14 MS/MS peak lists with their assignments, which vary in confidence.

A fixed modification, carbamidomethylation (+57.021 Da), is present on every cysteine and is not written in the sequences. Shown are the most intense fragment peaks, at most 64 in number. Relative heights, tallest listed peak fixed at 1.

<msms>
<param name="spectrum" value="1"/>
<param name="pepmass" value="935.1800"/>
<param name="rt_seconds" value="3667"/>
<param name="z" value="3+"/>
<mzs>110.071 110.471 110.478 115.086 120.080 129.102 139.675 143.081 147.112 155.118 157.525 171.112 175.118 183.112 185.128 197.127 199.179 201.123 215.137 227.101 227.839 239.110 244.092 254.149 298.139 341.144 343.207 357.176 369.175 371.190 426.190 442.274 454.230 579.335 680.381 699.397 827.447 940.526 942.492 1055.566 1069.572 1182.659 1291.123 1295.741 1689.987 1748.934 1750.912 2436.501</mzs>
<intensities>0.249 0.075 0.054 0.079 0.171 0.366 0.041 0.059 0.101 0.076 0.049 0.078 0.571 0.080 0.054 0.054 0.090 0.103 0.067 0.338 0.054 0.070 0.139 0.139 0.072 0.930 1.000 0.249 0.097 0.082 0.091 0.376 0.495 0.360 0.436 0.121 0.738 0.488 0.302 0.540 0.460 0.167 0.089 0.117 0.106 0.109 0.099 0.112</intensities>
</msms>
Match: KAALDSINELPENILLELFTHVPAR [99%]
Precursor mass error: -3.5 ppm
Residues the ladder does not order: K1-I7, N8-E9, P11-I14, P23-A24
Peaks accounted for: 175.12 [y1]; 343.21 [y3]; 442.27 [y4]; 579.34 [y5]; 680.38 [y6]; 827.45 [y7]; 940.53 [y8]; 1069.57 [y9]; 1182.66 [y10]; 1295.74 [y11]; 699.40 [b7]; 942.49 [b9]; 1055.57 [b10]; 183.11 [b2-NH3]; 254.15 [b3-NH3]; 115.09 [int AA-CO]; 143.08 [int AA]; 185.13 [int AL]; 197.13 [int VP]; 201.12 [int SI]; 227.10 [int PE]; 239.11 [int TH]; 244.09 [int NE]; 341.14 [int PEN]; 357.18 [int INE]; 371.19 [int AALD]; 454.23 [int NELP]; 110.07 [imm H]; 120.08 [imm F]

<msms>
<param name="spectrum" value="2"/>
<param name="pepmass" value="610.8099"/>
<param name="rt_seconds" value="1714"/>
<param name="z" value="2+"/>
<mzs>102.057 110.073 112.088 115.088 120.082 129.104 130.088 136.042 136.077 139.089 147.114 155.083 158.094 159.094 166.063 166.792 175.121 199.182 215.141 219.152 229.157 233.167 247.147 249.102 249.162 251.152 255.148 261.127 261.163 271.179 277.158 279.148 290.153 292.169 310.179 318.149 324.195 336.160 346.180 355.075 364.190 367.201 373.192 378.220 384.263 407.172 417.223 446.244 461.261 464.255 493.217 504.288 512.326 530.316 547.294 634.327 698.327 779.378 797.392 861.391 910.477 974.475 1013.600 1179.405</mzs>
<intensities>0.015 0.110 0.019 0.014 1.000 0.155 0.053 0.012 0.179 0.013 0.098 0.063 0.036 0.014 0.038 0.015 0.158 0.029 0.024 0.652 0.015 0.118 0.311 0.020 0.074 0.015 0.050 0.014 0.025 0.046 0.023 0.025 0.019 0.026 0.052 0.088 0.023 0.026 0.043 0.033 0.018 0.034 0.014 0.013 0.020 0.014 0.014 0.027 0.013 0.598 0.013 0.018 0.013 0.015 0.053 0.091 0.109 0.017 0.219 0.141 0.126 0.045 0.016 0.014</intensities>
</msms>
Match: VFIYSM[Oxidation]PGYK [99%]
Precursor mass error: +8.6 ppm
Residues the ladder does not order: V1-F2, S5-M6
Peaks accounted for: 147.11 [y1]; 310.18 [y2]; 367.20 [y3]; 464.26 [y4]; 698.33 [y6]; 861.39 [y7]; 974.48 [y8]; 247.15 [b2]; 129.10 [y1-H2O]; 130.09 [y1-NH3]; 292.17 [y2-H2O]; 446.24 [y4-H2O]; 547.29 [y5-CH4SO]; 634.33 [y6-CH4SO]; 797.39 [y7-CH4SO]; 910.48 [y8-CH4SO]; 219.15 [a2]; 155.08 [int PG]; 233.17 [int FI-CO]; 249.16 [int IY-CO]; 261.16 [int FI]; 277.16 [int IY]; 318.15 [int PGY]; 346.18 [int IYS-H2O]; 364.19 [int IYS]; 120.08 [imm F]; 136.08 [imm Y]

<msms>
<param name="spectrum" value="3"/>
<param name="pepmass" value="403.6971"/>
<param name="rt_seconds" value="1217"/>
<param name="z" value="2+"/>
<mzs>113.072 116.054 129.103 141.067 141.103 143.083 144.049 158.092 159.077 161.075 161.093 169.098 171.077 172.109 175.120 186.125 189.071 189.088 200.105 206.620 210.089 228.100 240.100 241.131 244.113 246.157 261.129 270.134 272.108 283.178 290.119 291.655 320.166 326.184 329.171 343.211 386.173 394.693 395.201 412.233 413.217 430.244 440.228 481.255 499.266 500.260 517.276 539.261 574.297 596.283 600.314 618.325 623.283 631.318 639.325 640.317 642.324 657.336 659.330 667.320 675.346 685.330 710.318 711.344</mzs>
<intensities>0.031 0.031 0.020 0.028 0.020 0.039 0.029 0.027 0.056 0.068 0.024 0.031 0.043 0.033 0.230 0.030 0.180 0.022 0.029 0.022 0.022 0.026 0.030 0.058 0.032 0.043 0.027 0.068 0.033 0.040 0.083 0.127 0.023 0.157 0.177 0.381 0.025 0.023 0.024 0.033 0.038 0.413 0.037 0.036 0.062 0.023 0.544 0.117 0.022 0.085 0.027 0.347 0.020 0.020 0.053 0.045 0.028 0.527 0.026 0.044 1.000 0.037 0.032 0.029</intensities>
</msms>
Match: MGTSSPAR [99%]
Precursor mass error: +5.5 ppm
Residues the ladder does not order: none
Peaks accounted for: 175.12 [y1]; 246.16 [y2]; 343.21 [y3]; 430.24 [y4]; 517.28 [y5]; 618.33 [y6]; 675.35 [y7]; 189.07 [b2]; 290.12 [b3]; 158.09 [y1-NH3]; 326.18 [y3-NH3]; 412.23 [y4-H2O]; 413.22 [y4-NH3]; 206.62 [y4-H2O(2+)]; 499.27 [y5-H2O]; 600.31 [y6-H2O]; 657.34 [y7-H2O]; 329.17 [y7-H2O(2+)]; 272.11 [b3-H2O]; 161.08 [a2]; 394.69 [parent-H2O(2+)]; 141.07 [int GT-H2O]; 141.10 [int PA-CO]; 159.08 [int GT]; 161.09 [int TS-CO]; 169.10 [int PA]; 171.08 [int TS-H2O]; 189.09 [int TS]

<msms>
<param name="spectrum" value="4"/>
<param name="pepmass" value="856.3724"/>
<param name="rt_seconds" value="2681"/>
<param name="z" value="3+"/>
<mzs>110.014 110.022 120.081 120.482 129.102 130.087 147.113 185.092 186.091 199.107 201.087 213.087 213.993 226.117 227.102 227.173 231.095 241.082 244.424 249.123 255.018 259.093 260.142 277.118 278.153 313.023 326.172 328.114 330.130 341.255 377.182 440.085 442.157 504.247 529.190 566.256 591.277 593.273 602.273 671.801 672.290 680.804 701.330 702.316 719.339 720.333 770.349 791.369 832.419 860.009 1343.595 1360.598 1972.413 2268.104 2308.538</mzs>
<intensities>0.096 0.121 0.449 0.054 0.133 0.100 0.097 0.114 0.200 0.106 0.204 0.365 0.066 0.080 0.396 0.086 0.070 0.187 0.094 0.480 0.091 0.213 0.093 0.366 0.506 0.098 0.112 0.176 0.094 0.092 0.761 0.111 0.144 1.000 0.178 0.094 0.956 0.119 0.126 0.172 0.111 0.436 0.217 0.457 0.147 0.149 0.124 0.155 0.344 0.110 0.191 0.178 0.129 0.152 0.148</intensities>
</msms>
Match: FELTEEEAEEPDDNSLQSPEMK [90%]
Precursor mass error: +1.9 ppm
Residues the ladder does not order: F1-E2, L3-E10, P11-S15, P19-E20
Peaks accounted for: 147.11 [y1]; 278.15 [y2]; 504.25 [y4]; 591.28 [y5]; 719.34 [y6]; 832.42 [y7]; 1360.60 [y12]; 680.80 [y12(2+)]; 277.12 [b2]; 129.10 [y1-H2O]; 130.09 [y1-NH3]; 260.14 [y2-H2O]; 701.33 [y6-H2O]; 702.32 [y6-NH3]; 566.26 [y10-NH3(2+)]; 1343.60 [y12-NH3]; 671.80 [y12-H2O(2+)]; 672.29 [y12-NH3(2+)]; 602.27 [b5-H2O]; 249.12 [a2]; 185.09 [int SP]; 199.11 [int EP-CO]; 201.09 [int EA]; 213.09 [int PD]; 227.10 [int EP]; 231.10 [int TE]; 241.08 [int EE-H2O]; 259.09 [int EE]; 328.11 [int PDD]; 330.13 [int EEA]; 442.16 [int PDDN]; 529.19 [int PDDNS]; 120.08 [imm F]

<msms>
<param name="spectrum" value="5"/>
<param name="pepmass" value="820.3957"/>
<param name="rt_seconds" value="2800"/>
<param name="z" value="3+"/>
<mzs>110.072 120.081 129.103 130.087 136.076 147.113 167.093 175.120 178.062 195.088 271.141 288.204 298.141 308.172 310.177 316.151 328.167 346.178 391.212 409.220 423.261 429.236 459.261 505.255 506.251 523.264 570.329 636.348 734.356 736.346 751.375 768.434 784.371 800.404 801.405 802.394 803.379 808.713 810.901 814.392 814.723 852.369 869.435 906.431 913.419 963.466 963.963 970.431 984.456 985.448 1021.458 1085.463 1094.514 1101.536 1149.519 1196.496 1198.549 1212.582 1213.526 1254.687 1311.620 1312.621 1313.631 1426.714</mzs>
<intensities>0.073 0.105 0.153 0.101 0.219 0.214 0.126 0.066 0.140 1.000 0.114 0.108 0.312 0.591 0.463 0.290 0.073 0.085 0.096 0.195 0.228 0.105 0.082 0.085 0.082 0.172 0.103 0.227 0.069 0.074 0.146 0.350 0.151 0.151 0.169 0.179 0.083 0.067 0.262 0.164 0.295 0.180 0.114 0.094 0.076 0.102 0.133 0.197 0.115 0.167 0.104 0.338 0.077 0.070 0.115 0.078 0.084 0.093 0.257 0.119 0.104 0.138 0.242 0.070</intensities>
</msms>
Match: QEYLTQQTHHVNMISGSVSGDK [90%]
Precursor mass error: +4.3 ppm
Residues the ladder does not order: Q1-E2, Y3-L4, T5-T8, H9-V11, N12-I14, S15-S17, V18-D21
Peaks accounted for: 147.11 [y1]; 505.26 [y5]; 736.35 [y8]; 1094.51 [y11]; 734.36 [y14(2+)]; 963.47 [y18(2+)]; 1101.54 [y20(2+)]; 129.10 [y1-H2O]; 130.09 [y1-NH3]; 195.09 [y4-NH3(2+)]; 316.15 [y7-H2O(2+)]; 1312.62 [y13-H2O]; 1313.63 [y13-NH3]; 814.39 [parent-H2O(3+)]; 814.72 [parent-NH3(3+)]; 110.07 [imm H]; 136.08 [imm Y]; 963.96 [y18(2+) 13C]

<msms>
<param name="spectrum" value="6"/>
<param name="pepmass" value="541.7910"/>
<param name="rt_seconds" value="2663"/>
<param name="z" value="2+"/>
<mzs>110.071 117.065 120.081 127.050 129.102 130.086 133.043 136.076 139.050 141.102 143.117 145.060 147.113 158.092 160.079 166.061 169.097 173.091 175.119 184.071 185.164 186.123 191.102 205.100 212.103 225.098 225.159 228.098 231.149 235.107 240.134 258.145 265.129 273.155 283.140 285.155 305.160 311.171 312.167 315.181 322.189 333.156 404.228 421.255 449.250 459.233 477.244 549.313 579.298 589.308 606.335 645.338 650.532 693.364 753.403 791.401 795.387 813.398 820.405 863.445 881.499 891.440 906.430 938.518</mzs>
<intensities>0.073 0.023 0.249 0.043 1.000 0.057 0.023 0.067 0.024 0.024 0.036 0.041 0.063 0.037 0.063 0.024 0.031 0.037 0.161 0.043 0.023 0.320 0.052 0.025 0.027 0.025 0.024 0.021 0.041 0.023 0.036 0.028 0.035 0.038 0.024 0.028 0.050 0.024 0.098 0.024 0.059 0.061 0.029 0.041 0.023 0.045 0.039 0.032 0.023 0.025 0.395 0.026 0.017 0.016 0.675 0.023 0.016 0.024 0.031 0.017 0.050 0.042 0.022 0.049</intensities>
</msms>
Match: GSGKFGQVFR [99%]
Precursor mass error: +0.5 ppm
Residues the ladder does not order: G1-S2
Peaks accounted for: 175.12 [y1]; 322.19 [y2]; 421.26 [y3]; 549.31 [y4]; 606.34 [y5]; 753.40 [y6]; 881.50 [y7]; 938.52 [y8]; 145.06 [b2]; 477.24 [b5]; 158.09 [y1-NH3]; 305.16 [y2-NH3]; 404.23 [y3-NH3]; 589.31 [y5-NH3]; 127.05 [b2-H2O]; 184.07 [b3-H2O]; 312.17 [b4-H2O]; 459.23 [b5-H2O]; 891.44 [b9-NH3]; 117.07 [a2]; 449.25 [a5]; 186.12 [int GK]; 273.16 [int SGK]; 285.16 [int GQV]; 333.16 [int FGQ]; 120.08 [imm F]

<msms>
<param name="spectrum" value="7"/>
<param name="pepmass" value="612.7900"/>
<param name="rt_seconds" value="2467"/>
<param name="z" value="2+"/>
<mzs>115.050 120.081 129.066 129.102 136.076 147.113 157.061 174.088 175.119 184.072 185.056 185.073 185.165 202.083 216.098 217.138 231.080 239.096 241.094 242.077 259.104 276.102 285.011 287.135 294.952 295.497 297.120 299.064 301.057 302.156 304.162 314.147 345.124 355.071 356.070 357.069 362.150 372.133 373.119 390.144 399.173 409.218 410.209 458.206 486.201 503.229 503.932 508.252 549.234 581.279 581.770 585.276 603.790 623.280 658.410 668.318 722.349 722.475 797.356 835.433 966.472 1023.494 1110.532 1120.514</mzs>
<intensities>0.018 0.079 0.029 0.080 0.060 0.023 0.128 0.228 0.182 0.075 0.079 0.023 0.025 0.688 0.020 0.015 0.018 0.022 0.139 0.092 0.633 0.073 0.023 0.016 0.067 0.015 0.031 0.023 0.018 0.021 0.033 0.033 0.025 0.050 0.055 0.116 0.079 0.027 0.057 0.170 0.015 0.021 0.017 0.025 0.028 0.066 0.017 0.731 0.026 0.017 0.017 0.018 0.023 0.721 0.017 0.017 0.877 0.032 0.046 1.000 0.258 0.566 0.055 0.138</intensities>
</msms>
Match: NSGMLVDGFER [99%]
Precursor mass error: +4.1 ppm
Residues the ladder does not order: G8-F9
Peaks accounted for: 175.12 [y1]; 304.16 [y2]; 508.25 [y4]; 623.28 [y5]; 722.35 [y6]; 835.43 [y7]; 966.47 [y8]; 1023.49 [y9]; 1110.53 [y10]; 202.08 [b2]; 259.10 [b3]; 390.14 [b4]; 503.23 [b5]; 287.14 [y2-NH3]; 409.22 [y7-H2O(2+)]; 184.07 [b2-H2O]; 185.06 [b2-NH3]; 241.09 [b3-H2O]; 242.08 [b3-NH3]; 372.13 [b4-H2O]; 373.12 [b4-NH3]; 486.20 [b5-NH3]; 585.28 [b6-NH3]; 174.09 [a2]; 362.15 [a4]; 276.10 [int SGM]; 302.16 [int GML]; 120.08 [imm F]; 185.07 [b2-H2O 13C]

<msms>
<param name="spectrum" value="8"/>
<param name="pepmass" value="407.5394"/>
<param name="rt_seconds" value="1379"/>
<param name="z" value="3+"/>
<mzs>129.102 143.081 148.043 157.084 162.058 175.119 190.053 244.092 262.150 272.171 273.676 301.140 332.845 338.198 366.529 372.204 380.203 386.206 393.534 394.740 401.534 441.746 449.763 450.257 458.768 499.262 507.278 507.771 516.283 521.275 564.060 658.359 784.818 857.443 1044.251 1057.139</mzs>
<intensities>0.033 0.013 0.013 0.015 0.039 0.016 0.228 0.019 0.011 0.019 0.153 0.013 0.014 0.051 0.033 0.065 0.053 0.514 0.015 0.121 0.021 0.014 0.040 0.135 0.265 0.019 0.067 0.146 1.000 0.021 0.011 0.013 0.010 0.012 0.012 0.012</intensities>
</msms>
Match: [Acetyl]-M[Oxidation]DQLEKRSR [99%]
Precursor mass error: -1.3 ppm
Residues the ladder does not order: K6-R7
Peaks accounted for: 175.12 [y1]; 262.15 [y2]; 273.68 [y4(2+)]; 338.20 [y5(2+)]; 394.74 [y6(2+)]; 458.77 [y7(2+)]; 516.28 [y8(2+)]; 190.05 [b1]; 658.36 [y5-NH3]; 449.76 [y7-H2O(2+)]; 450.26 [y7-NH3(2+)]; 507.28 [y8-H2O(2+)]; 507.77 [y8-NH3(2+)]; 162.06 [a1]; 386.21 [parent-CH4SO(3+)]; 401.53 [parent-H2O(3+)]; 244.09 [int DQ]

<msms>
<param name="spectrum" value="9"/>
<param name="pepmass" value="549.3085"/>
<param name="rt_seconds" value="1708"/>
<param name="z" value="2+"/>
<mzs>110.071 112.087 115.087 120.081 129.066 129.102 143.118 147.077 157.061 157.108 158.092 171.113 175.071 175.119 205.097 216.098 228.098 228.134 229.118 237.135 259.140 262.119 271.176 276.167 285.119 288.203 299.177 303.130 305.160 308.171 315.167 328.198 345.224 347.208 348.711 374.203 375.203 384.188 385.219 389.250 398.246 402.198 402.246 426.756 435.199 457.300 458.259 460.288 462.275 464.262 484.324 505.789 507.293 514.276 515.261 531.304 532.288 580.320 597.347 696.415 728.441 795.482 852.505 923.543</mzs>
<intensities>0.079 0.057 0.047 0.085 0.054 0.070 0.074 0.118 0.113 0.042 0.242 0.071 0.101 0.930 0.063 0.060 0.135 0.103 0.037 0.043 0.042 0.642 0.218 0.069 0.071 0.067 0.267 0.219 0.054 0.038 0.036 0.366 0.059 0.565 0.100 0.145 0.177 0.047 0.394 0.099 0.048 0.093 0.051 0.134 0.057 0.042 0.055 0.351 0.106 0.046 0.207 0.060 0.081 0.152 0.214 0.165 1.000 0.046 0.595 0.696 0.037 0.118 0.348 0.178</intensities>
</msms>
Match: SSAGVVHAITR [99%]
Precursor mass error: +3.2 ppm
Residues the ladder does not order: none
Peaks accounted for: 175.12 [y1]; 276.17 [y2]; 389.25 [y3]; 460.29 [y4]; 597.35 [y5]; 299.18 [y5(2+)]; 696.42 [y6]; 348.71 [y6(2+)]; 795.48 [y7]; 398.25 [y7(2+)]; 852.51 [y8]; 426.76 [y8(2+)]; 923.54 [y9]; 462.28 [y9(2+)]; 505.79 [y10(2+)]; 175.07 [b2]; 303.13 [b4]; 402.20 [b5]; 157.11 [y1-H2O]; 158.09 [y1-NH3]; 259.14 [y2-NH3]; 580.32 [y5-NH3]; 157.06 [b2-H2O]; 228.10 [b3-H2O]; 285.12 [b4-H2O]; 384.19 [b5-H2O]; 147.08 [a2]; 374.20 [a5]; 129.07 [int AG]; 216.10 [int SAG]; 228.13 [int AGV]; 237.14 [int VH]; 308.17 [int VHA]; 315.17 [int SAGV]; 110.07 [imm H]; 112.09 [imm R-NH3]

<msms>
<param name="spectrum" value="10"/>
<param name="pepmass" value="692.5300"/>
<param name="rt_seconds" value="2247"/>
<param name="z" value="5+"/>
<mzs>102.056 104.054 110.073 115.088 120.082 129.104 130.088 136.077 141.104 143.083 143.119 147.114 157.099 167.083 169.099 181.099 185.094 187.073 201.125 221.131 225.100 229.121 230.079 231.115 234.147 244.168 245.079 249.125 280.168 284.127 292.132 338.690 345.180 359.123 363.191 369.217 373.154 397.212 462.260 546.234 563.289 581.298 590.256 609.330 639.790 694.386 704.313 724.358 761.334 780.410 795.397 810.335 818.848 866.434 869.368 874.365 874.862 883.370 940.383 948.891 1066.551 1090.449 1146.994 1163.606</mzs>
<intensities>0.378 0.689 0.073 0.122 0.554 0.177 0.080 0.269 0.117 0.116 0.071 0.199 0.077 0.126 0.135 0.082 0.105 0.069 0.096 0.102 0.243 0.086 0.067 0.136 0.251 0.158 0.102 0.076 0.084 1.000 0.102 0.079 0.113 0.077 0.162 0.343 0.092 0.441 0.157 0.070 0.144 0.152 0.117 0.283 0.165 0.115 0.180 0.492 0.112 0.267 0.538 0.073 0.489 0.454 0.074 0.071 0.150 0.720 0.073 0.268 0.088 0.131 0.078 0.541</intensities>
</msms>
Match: LLEKSHCIAEVEN[Deamidated]DEMPADLPSLAADFVESK [60%]; or LLEKSHCIAEVENDEMPADLPSLAADFVESK isolated at M+1 [25%]
Peaks accounted for (first sequence): 147.11 [y1]; 234.15 [y2]; 363.19 [y3]; 462.26 [y4]; 609.33 [y5]; 724.36 [y6]; 795.40 [y7]; 866.43 [y8]; 1066.55 [y10]; 1163.61 [y11]; 780.41 [y15(2+)]; 129.10 [y1-H2O]; 130.09 [y1-NH3]; 345.18 [y3-H2O]; 284.13 [int PAD]; 369.22 [int PSLA]; 397.21 [int PADL]; 581.30 [int PADLPS]; 102.06 [imm E]; 104.05 [imm M]; 110.07 [imm H]; 120.08 [imm F]

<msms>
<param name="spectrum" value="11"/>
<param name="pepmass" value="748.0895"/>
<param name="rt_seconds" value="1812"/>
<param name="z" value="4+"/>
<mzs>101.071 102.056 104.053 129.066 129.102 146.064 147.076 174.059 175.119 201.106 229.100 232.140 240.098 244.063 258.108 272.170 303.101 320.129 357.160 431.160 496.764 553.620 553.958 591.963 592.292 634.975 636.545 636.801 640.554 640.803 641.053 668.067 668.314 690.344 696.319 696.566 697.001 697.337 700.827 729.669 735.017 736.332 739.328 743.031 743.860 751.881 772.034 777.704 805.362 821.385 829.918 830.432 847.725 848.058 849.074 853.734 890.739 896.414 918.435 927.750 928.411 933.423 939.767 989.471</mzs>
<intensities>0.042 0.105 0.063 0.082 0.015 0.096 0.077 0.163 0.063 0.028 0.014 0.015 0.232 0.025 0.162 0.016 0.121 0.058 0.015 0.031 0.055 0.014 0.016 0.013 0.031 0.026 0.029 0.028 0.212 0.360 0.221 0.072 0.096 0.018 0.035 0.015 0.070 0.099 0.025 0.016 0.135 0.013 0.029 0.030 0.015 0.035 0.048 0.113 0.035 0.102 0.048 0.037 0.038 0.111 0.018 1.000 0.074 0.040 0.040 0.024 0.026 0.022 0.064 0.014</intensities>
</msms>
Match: [Acetyl]-MEQPMQNGEEDRPLGGGEGHQPAGNRR [99%]
Precursor mass error: -0.9 ppm
Residues the ladder does not order: G8-E9, P13-E18, G19-R26
Peaks accounted for: 175.12 [y1]; 496.76 [y9(2+)]; 751.88 [y15(2+)]; 553.62 [y16(3+)]; 591.96 [y17(3+)]; 634.98 [y18(3+)]; 697.00 [y20(3+)]; 735.02 [y21(3+)]; 777.70 [y22(3+)]; 821.39 [y23(3+)]; 853.73 [y24(3+)]; 640.55 [y24(4+)]; 896.41 [y25(3+)]; 174.06 [b1]; 303.10 [b2]; 431.16 [b3]; 146.06 [a1]; 129.07 [int AG]; 201.11 [int PM-CO]; 229.10 [int PM]; 240.10 [int EQ-H2O]; 258.11 [int EQ]; 357.16 [int QPM]; 101.07 [imm Q]; 102.06 [imm E]; 104.05 [imm M]; 553.96 [y16(3+) 13C]; 640.80 [y24(4+) 13C]; 641.05 [y24(4+) 13C2]; 697.34 [y20(3+) 13C]

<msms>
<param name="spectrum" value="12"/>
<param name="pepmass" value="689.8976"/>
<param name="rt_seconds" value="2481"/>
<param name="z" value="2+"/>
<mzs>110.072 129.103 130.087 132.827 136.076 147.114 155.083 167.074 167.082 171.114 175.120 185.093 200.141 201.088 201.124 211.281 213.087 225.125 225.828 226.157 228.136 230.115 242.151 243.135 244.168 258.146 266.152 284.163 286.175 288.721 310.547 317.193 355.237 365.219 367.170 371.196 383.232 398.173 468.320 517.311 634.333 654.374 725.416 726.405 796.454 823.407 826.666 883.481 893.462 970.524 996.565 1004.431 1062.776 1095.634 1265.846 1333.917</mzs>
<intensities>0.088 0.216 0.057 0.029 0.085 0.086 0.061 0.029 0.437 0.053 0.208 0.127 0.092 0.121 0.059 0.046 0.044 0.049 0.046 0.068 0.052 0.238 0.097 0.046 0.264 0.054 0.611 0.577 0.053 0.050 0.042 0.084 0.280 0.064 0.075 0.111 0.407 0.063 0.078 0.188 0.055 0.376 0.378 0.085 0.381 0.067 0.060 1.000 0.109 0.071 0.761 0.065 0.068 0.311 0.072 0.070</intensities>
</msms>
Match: PSVVLSAAHTVAAR [99%]
Precursor mass error: +5.7 ppm
Residues the ladder does not order: P1-S2, A7-H9, T10-V11
Peaks accounted for: 175.12 [y1]; 317.19 [y3]; 517.31 [y5]; 796.45 [y8]; 883.48 [y9]; 996.57 [y10]; 1095.63 [y11]; 185.09 [b2]; 284.16 [b3]; 383.23 [b4]; 167.08 [b2-H2O]; 266.15 [b3-H2O]; 365.22 [b4-H2O]; 355.24 [a4]; 171.11 [int VA]; 201.12 [int LS]; 230.12 [int SAA]; 242.15 [int VAA]; 110.07 [imm H]

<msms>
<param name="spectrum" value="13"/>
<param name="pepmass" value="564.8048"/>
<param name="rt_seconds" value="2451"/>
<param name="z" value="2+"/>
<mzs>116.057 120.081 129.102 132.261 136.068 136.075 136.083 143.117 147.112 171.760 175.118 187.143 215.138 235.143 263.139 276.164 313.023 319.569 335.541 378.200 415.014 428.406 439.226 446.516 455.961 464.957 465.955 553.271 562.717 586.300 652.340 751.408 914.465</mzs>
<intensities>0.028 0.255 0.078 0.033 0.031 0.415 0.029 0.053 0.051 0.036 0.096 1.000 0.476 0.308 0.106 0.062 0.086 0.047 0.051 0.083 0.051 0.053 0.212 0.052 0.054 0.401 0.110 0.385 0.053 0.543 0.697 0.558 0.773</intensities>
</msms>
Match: TLYVVYNTR [98%]
Precursor mass error: -2.2 ppm
Residues the ladder does not order: T1-L2, Y6-N7
Peaks accounted for: 175.12 [y1]; 276.16 [y2]; 553.27 [y4]; 652.34 [y5]; 751.41 [y6]; 914.47 [y7]; 215.14 [b2]; 378.20 [b3]; 187.14 [a2]; 235.14 [int YV-CO]; 263.14 [int YV]; 136.08 [imm Y]

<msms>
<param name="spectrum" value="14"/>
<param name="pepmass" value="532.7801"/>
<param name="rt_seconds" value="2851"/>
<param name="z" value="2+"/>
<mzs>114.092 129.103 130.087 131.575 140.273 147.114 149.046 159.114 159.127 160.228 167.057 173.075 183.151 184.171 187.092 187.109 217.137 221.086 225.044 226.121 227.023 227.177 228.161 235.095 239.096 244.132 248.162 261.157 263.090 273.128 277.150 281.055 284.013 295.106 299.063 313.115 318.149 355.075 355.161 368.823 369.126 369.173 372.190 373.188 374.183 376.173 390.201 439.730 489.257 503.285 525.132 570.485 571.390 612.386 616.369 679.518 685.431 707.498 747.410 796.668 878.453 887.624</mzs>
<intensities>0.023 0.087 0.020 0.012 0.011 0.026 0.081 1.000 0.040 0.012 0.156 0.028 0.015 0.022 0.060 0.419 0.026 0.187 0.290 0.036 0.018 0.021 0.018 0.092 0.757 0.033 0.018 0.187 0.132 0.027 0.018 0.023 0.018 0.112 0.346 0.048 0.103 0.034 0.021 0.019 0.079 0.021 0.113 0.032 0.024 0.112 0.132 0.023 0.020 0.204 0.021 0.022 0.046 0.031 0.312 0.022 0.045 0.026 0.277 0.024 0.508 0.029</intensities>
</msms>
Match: SVMMLLENK [99%]
Precursor mass error: +4.7 ppm
Residues the ladder does not order: S1-V2
Peaks accounted for: 147.11 [y1]; 261.16 [y2]; 390.20 [y3]; 503.29 [y4]; 616.37 [y5]; 747.41 [y6]; 878.45 [y7]; 439.73 [y7(2+)]; 187.11 [b2]; 318.15 [b3]; 129.10 [y1-H2O]; 130.09 [y1-NH3]; 244.13 [y2-NH3]; 372.19 [y3-H2O]; 159.11 [a2]; 227.18 [int LL]; 235.10 [int MM-CO]; 263.09 [int MM]; 376.17 [int MML]; 489.26 [int MMLL]

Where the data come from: Organism of origin: Homo sapiens. Spectra were acquired by HCD fragmentation.